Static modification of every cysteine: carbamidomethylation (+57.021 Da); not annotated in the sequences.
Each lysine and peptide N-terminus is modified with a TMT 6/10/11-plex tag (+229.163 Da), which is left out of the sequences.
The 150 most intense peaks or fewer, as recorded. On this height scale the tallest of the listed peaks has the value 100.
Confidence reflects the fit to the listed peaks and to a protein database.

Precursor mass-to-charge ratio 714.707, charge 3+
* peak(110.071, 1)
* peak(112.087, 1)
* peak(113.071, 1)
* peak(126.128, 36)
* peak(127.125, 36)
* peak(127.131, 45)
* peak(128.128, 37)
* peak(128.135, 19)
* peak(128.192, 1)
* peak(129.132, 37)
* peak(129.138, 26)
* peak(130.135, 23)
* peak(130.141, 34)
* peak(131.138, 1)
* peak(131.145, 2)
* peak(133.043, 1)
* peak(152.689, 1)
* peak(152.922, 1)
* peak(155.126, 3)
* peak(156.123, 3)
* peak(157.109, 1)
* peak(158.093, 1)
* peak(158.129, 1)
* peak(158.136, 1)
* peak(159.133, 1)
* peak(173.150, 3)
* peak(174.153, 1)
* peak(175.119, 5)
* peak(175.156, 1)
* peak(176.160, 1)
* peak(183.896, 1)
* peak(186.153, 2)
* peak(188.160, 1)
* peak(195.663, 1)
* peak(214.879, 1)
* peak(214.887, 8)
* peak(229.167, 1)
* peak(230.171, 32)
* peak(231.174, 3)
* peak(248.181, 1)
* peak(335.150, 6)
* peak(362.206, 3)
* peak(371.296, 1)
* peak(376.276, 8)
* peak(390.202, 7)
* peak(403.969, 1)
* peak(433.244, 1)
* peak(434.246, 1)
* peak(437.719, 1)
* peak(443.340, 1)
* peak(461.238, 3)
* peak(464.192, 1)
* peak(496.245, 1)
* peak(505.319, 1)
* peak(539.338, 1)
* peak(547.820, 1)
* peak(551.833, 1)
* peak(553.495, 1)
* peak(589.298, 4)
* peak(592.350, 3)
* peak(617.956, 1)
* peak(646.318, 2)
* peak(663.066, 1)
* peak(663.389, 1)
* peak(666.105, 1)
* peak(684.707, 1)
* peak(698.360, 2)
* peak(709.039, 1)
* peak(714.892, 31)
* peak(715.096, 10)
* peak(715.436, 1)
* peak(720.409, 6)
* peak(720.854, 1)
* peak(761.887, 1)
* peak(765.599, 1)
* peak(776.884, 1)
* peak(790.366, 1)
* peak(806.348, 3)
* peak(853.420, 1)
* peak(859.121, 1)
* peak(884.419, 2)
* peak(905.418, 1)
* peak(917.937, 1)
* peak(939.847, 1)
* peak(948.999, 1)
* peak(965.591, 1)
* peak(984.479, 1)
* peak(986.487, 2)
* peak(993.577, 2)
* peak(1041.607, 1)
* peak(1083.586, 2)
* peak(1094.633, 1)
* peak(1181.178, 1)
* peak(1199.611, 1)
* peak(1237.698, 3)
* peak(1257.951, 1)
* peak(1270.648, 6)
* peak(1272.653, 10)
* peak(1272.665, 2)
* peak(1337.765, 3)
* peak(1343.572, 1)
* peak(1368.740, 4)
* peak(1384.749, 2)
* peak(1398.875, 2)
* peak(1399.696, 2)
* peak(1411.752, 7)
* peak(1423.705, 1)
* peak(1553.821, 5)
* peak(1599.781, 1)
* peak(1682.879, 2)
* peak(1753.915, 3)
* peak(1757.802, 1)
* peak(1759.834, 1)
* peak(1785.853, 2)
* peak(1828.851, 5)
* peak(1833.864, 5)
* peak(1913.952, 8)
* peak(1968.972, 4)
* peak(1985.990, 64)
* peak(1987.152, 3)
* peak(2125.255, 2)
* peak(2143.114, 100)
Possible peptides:
  CAQGCVCKGASEK (fairly high, 90%)
PTMs: only the fixed ones
Explained intensity: 52%
Observed mass: 2141.099 Da
Order taken from the database: none
Fragment annotation: 126.128: reporter; 127.125: reporter; 127.131: reporter; 128.128: reporter; 128.135: reporter; 129.132: reporter; 129.138: reporter; 130.135: reporter; 130.141: reporter; 131.138: reporter; 131.145: reporter; 133.043: C(cam) immonium; 230.171: whole tag; 231.174: whole tag M+1; 362.206: a1; 376.276: y1; 390.202: b1; 433.244: a2; 461.238: b2; 505.319: y2; 539.338: y6^2; 589.298: b3; 592.350: y3; 646.318: b4; 663.389: y4; 709.039: parent-NH3^3; 720.409: y5; 806.348: b5; 905.418: b6; 1237.698: y7; 1553.821: y10

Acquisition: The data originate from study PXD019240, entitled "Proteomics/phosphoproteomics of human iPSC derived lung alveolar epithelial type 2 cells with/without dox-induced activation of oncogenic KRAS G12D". Species: Homo sapiens. Conditions of this sample: strain: iPSC line with NKX2-1 GFP and SFTPC tdTomato reporters; material: iPSC-derived alveolar epithelial type 2 cells; genotype: doxycycline-inducible KRAS G12D in AAVS1; extract: whole proteome; tmt mix: doxycycline vs vehicle. Protein digestion was performed with trypsin. The instrument was Q Exactive HF-X. Fragment m/z values are singly charged equivalents where a charge could be assigned, and as recorded otherwise.